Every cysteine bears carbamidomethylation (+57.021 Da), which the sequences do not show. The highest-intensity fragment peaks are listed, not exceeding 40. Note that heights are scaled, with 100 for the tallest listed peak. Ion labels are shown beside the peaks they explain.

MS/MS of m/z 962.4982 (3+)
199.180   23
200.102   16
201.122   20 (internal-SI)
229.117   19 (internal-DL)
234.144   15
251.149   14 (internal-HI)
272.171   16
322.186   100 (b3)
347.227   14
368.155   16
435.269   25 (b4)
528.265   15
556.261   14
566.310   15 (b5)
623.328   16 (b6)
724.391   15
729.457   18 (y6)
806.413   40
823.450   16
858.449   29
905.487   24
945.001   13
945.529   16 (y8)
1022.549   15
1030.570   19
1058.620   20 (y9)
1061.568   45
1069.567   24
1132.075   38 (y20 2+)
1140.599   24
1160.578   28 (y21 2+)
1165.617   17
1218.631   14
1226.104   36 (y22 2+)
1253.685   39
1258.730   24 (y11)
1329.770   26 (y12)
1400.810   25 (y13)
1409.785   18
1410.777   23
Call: IAHIMGPPDQCQHAASIITDLLQSIR
Posterior probability: 0.90
Chemical formula: C124H205N37O38S2 | Precursor mass error: +1.4 ppm | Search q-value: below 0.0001 | Protein match: KH-type splicing regulatory protein (KHSRP, A0A671TKQ4) | Species: Sparus aurata | Measured neutral mass: 2884.473 Da

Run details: Sample species: Sparus aurata. Experimental condition: material: skin mucus; treatment: hypoxia. The protein sample was treated with trypsin for digestion. The instrument in this experiment was Q Exactive.